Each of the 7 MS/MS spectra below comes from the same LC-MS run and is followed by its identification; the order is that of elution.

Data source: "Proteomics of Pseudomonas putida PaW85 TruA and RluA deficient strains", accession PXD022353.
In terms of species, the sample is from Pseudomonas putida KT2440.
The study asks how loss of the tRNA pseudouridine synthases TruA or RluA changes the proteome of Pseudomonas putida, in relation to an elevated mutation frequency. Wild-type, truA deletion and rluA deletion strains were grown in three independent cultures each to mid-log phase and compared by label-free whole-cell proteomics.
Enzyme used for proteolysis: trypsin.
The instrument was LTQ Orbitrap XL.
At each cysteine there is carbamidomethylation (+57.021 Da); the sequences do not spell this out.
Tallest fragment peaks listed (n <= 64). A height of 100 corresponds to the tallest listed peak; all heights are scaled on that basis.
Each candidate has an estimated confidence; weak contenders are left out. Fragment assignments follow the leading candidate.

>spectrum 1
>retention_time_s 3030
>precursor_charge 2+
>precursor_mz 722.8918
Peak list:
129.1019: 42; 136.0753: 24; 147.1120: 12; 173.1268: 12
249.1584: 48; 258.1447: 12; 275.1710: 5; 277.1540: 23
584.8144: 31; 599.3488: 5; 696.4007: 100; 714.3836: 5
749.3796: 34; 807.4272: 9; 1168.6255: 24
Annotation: y1+ at 147.1120 | y2+ at 275.1710 | y5+ at 599.3488 | y6+ at 696.4007 | y10+ at 1168.6255 | y10++ at 584.8144 | b2+ at 277.1540 | b6+ at 749.3796 | y1-H2O+ at 129.1019 | y2-NH3+ at 258.1447 | y7-NH3+ at 807.4272 | a2+ at 249.1584 | precursor-NH3++ at 714.3836 | Imm-Y at 136.0753
Leading candidate: YLSEKQPPQVQK
Probability: 0.90

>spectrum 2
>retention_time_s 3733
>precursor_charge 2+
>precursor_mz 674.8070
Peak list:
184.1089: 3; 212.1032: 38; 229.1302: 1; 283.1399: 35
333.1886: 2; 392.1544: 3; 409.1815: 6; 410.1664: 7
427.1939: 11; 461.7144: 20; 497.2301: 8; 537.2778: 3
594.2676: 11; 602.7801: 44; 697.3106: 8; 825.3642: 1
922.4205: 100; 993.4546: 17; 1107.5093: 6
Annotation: y3+ at 333.1886 | y5+ at 537.2778 | y6+ at 697.3106 | y7+ at 825.3642 | y8+ at 922.4205 | y8++ at 461.7144 | y9+ at 993.4546 | y9++ at 497.2301 | y10+ at 1107.5093 | y11++ at 602.7801 | b5+ at 427.1939 | y2-NH3+ at 229.1302 | y11-NH3++ at 594.2676 | b5-H2O+ at 409.1815 | b5-NH3+ at 410.1664 | internal PN-CO at 184.1089 | internal PN at 212.1032 | internal PNA at 283.1399
Leading candidate: GSPNAPQCGFSAR
Probability: 0.99

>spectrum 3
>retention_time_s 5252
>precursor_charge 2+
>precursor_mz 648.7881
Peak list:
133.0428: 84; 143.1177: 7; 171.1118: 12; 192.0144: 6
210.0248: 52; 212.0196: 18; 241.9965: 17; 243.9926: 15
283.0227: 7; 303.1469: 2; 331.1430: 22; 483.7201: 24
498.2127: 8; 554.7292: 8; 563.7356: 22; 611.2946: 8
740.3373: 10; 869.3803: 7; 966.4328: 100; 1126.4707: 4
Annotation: y3+ at 498.2127 | y4+ at 611.2946 | y5+ at 740.3373 | y6+ at 869.3803 | y7+ at 966.4328 | y7++ at 483.7201 | y8+ at 1126.4707 | y8++ at 563.7356 | b2+ at 171.1118 | b3+ at 331.1430 | y8-H2O++ at 554.7292 | a2+ at 143.1177 | a3+ at 303.1469 | Imm-C(cam) at 133.0428
Leading candidate: VACPEEICYR
Probability: 0.99

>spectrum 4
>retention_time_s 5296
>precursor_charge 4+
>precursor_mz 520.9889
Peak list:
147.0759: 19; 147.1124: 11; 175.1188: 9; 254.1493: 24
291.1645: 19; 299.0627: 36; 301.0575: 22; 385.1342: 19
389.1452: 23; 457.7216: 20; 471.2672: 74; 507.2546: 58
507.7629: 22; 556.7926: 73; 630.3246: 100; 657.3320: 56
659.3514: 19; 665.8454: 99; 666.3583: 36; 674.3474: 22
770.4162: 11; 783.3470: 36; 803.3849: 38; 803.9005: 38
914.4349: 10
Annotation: y1+ at 147.1124 | y3+ at 291.1645 | y8+ at 914.4349 | y8++ at 457.7216 | y9++ at 507.2546 | y10++ at 556.7926 | y11++ at 630.3246 | y12++ at 665.8454 | y15++ at 803.3849 | y12-NH3++ at 657.3320 | a2+ at 147.0759
Leading candidate: SSDGEGSMAFVVTHRNDGSK
Probability: 0.90

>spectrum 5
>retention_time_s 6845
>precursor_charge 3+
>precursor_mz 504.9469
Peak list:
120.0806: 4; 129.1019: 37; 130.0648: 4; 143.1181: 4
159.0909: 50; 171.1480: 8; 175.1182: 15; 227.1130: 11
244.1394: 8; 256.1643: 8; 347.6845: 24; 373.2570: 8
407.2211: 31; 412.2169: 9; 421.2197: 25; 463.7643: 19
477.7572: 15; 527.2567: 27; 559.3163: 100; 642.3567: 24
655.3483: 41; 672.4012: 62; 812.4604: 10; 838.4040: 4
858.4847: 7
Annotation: y1+ at 175.1182 | y3+ at 373.2570 | y5+ at 559.3163 | y6+ at 672.4012 | y7+ at 858.4847 | b2+ at 244.1394 | b5+ at 527.2567 | b6+ at 655.3483 | b7++ at 421.2197 | b8++ at 477.7572 | b2-NH3+ at 227.1130 | b7-H2O++ at 412.2169 | Imm-W at 159.0909
Leading candidate: SRPADKWLGEVVR
Probability: 0.99

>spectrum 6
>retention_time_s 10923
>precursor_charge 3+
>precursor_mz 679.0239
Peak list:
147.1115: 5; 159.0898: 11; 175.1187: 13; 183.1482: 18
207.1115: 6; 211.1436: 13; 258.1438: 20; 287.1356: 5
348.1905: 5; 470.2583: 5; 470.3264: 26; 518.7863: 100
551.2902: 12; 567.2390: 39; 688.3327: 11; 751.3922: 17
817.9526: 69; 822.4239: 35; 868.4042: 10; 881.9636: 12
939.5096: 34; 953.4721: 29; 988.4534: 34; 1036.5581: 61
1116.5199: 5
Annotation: y1+ at 147.1115 | y4+ at 470.3264 | y8+ at 939.5096 | y8++ at 470.2583 | y9+ at 1036.5581 | y9++ at 518.7863 | b3+ at 287.1356 | b9-H2O+ at 868.4042 | internal LP-CO at 183.1482 | internal LP at 211.1436 | internal PPEQD at 567.2390 | Imm-W at 159.0898
Leading candidate: GTQVAGWGELPPEQDPLLK
Probability: 0.90

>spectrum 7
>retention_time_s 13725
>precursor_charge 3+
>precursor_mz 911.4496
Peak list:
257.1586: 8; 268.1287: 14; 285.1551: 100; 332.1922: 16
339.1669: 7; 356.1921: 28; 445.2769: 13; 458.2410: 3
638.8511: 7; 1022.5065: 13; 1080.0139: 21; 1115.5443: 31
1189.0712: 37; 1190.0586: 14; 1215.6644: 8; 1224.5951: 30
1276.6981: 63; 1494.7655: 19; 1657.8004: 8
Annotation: y3+ at 332.1922 | y4+ at 445.2769 | y12+ at 1276.6981 | y12++ at 638.8511 | y14+ at 1494.7655 | y19++ at 1022.5065 | y20++ at 1080.0139 | y21++ at 1115.5443 | y22++ at 1189.0712 | y23++ at 1224.5951 | b3+ at 285.1551 | b4+ at 356.1921 | b3-NH3+ at 268.1287 | b4-NH3+ at 339.1669 | a3+ at 257.1586
Leading candidate: NGLAFADSADLYSMPQHAADVILGQK
Probability: 0.90